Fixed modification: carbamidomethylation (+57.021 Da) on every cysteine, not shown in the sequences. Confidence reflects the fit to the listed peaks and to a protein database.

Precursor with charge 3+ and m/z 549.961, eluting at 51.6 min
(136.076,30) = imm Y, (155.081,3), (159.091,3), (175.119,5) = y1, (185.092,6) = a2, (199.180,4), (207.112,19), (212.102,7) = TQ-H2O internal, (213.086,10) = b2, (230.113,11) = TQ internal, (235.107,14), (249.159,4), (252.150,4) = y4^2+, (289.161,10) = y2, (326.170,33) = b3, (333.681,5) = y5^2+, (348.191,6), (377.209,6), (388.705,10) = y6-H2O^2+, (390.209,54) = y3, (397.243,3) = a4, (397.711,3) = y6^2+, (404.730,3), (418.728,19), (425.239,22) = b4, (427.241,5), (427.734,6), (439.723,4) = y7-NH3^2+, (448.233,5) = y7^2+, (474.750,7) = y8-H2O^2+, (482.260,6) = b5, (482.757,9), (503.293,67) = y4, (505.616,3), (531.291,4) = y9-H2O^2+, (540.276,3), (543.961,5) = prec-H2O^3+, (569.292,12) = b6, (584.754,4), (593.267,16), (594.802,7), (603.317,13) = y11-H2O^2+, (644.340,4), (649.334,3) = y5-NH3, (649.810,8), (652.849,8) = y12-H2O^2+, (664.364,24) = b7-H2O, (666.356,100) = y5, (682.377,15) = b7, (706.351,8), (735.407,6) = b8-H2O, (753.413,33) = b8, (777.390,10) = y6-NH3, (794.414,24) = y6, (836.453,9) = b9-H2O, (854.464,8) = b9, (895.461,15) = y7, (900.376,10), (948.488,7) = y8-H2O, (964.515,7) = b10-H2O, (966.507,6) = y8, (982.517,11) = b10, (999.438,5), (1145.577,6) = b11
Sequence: DPLVGSIATQYLTNR
Estimated confidence: confident
Next best: nothing close
Cleavages seen: 13 of 14
Measured neutral mass: 1646.861 Da

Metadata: The specimen is from Homo sapiens. Method used for fragmentation: HCD.